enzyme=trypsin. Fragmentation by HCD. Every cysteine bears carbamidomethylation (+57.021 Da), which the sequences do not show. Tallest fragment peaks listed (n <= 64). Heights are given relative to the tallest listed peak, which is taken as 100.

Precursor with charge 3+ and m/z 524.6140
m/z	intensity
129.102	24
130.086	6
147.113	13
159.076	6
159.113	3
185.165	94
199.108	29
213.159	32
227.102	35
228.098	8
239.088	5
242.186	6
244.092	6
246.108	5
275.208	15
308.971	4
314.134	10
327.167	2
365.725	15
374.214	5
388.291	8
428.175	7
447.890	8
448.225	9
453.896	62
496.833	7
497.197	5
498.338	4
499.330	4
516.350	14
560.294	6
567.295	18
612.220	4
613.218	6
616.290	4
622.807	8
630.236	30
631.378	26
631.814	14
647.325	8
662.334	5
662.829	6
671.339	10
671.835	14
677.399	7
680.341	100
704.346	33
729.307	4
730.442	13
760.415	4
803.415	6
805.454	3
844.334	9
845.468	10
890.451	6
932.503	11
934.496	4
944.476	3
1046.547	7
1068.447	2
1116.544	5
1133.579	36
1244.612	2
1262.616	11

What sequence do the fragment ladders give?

The neutral mass of the precursor (m/z 524.6140, 3+) is 1570.820 Da.

Reading from the C-terminal end, the y series starts at water plus a proton (19.018):
y1 147.113: +128.095 = K
y2 275.208: +128.095 = K
y3 388.291: +113.083 = L/I
y4 516.350: +128.059 = Q
y5 631.378: +115.028 = D
y6 730.442: +99.064 = V
y7 845.468: +115.026 = D
y8 932.503: +87.035 = S
y9 1046.547: +114.044 = N
y10 1133.579: +87.032 = S
y11 1262.616: +129.037 = E
Step from the final y ion to the whole peptide (MH+): 309.21 = a gap, left open

These singly charged ions give only part of the sequence: [gap 309.21]ESNSDVDQLKK. I and L are not distinguished.

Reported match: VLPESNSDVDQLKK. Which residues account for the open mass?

The gap of 309.21 is VLP, calculated 309.205.
Peptide mass: 1570.820 Da (calculated).

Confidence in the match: very high
Interpreted peaks: 147.113 = y1, 275.208 = y2, 388.291 = y3, 516.350 = y4, 631.378 = y5, 730.442 = y6, 365.725 = y6^2, 845.468 = y7, 932.503 = y8, 1046.547 = y9, 1133.579 = y10, 567.295 = y10^2, 1262.616 = y11, 631.814 = y11^2, 680.341 = y12^2, 453.896 = y12^3, 213.159 = b2, 129.102 = y1-H2O, 130.086 = y1-NH3, 498.338 = y4-H2O, 1116.544 = y10-NH3, 1244.612 = y11-H2O, 622.807 = y11-H2O^2, 671.339 = y12-H2O^2, 185.165 = a2, 199.108 = int(PE-CO), 227.102 = int(PE), 242.186 = int(LK), 244.092 = int(DQ), 314.134 = int(PES), 428.175 = int(PESN), 630.236 = int(PESNSD), 671.835 = y12-H2O^2 M+1